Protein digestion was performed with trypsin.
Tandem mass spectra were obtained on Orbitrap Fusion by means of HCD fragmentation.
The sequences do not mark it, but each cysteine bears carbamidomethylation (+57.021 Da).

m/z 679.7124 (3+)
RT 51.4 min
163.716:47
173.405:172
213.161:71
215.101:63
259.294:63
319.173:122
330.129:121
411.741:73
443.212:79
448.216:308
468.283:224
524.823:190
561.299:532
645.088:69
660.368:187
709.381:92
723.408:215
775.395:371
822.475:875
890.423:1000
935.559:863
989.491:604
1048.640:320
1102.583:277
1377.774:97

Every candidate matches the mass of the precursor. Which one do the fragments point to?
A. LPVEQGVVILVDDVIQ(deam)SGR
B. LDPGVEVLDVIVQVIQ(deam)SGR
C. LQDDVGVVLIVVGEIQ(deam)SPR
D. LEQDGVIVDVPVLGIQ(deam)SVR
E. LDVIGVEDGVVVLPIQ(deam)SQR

Answer: A

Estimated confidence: 98%
Matched peaks:
- 213.161: int. VI
- 215.101: int. VD
- 319.173: y3
- 330.129: int. VDD
- 443.212: int. LVDD
- 448.216: y4
- 561.299: y5
- 660.368: y6
- 723.408: b7
- 775.395: y7
- 822.475: b8
- 890.423: y8
- 935.559: b9
- 989.491: y9
- 1048.640: b10
- 1102.583: y10
- 1377.774: b13